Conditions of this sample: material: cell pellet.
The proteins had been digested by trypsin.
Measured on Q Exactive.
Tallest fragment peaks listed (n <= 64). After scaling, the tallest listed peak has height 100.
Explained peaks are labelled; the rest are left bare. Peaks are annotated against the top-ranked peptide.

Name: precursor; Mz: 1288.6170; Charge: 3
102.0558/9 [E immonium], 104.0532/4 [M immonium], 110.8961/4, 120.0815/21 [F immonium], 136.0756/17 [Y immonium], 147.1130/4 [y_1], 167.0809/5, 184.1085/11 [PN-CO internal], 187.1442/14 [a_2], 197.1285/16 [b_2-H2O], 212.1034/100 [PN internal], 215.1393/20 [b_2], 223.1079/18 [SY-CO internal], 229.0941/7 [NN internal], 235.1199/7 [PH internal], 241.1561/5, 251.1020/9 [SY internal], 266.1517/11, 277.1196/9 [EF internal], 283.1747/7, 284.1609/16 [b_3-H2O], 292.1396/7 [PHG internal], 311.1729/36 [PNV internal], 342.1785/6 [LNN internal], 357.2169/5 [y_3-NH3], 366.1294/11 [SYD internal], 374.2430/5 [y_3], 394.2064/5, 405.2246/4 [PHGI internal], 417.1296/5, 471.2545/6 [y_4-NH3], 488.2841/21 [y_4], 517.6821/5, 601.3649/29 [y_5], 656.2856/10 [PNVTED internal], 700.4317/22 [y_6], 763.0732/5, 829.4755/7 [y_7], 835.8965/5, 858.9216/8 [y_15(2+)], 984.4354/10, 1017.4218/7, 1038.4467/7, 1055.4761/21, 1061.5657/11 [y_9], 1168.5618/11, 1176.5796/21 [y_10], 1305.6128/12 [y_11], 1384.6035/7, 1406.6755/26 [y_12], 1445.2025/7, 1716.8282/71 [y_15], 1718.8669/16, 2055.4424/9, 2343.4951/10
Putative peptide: ITSYDADDVPHGISSEFEAIPNVTEDTMEVLNNLK, fairly confident
Molecular formula: C167H259N41O62S
Error: +5.1 ppm
Cleavages seen: 12 of 34
Precursor neutral mass: 3862.829 Da
Order taken from the database: I1-T2, S3-I20, P21-V23, T27-M28, N33-L34